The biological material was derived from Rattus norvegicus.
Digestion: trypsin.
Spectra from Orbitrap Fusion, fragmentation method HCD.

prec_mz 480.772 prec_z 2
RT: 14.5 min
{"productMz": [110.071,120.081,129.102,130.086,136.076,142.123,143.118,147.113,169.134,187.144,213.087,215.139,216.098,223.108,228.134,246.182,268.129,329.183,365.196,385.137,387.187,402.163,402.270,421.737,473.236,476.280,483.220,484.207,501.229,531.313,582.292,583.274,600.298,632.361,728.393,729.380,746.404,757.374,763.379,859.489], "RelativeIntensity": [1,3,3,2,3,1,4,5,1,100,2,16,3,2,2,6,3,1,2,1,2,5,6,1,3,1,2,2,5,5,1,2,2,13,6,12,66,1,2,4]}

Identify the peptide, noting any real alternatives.
TLNTEGVVK - 99%

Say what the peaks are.
y1-H2O at 129.10, y1-NH3 at 130.09, y1 at 147.11, a2 at 187.14, b2 at 215.14, int. NT at 216.10, int. LN at 228.13, y2 at 246.18, b3 at 329.18, y7-NH3 2+ at 365.20, int. TEGV at 387.19, int. NTEG at 402.16, y4 at 402.27, y8-NH3 2+ at 421.74, y5 at 531.31, y6 at 632.36, y7-H2O at 728.39, y7-NH3 at 729.38, y7 at 746.40, y8 at 859.49

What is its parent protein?
Coagulation factor XIII A chain (F13a1, A6J7C8), residues 506 to 514.

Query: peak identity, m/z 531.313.
For m/z 531.313, the assignment is y5: the last 5 residues (EGVVK), charge 1+.

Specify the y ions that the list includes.
y1, y2, y4, y5, y6, y7 and y8.